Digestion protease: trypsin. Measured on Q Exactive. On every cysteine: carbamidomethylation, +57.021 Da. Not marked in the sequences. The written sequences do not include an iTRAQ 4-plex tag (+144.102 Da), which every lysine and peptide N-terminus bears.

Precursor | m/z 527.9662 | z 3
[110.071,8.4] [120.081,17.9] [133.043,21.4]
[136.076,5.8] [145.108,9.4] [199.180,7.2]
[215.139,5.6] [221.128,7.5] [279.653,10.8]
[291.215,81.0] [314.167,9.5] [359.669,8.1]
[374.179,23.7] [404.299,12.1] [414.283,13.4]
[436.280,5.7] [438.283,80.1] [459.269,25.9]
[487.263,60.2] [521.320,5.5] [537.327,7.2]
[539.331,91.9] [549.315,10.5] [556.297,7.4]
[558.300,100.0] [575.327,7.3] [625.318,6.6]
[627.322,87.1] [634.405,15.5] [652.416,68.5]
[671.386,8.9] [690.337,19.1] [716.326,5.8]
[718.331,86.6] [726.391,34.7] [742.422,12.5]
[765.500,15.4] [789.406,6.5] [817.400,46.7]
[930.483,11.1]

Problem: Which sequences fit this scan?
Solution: DNIACVILTFK
How sure: near certain
Next best: none

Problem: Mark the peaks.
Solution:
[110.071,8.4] [n/a] [120.081,17.9] [imm. F] [133.043,21.4] [imm. C(cam)]
[136.076,5.8] [n/a] [145.108,9.4] [whole tag] [199.180,7.2] [n/a]
[215.139,5.6] [int LT] [221.128,7.5] [n/a] [279.653,10.8] [n/a]
[291.215,81.0] [y1] [314.167,9.5] [n/a] [359.669,8.1] [n/a]
[374.179,23.7] [b2] [404.299,12.1] [n/a] [414.283,13.4] [n/a]
[436.280,5.7] [n/a] [438.283,80.1] [y2] [459.269,25.9] [a3]
[487.263,60.2] [b3] [521.320,5.5] [y3-H2O] [537.327,7.2] [n/a]
[539.331,91.9] [y3] [549.315,10.5] [n/a] [556.297,7.4] [n/a]
[558.300,100.0] [b4] [575.327,7.3] [n/a] [625.318,6.6] [n/a]
[627.322,87.1] [n/a] [634.405,15.5] [y4-H2O] [652.416,68.5] [y4]
[671.386,8.9] [n/a] [690.337,19.1] [a5] [716.326,5.8] [n/a]
[718.331,86.6] [b5] [726.391,34.7] [n/a] [742.422,12.5] [n/a]
[765.500,15.4] [y5] [789.406,6.5] [a6] [817.400,46.7] [b6]
[930.483,11.1] [b7]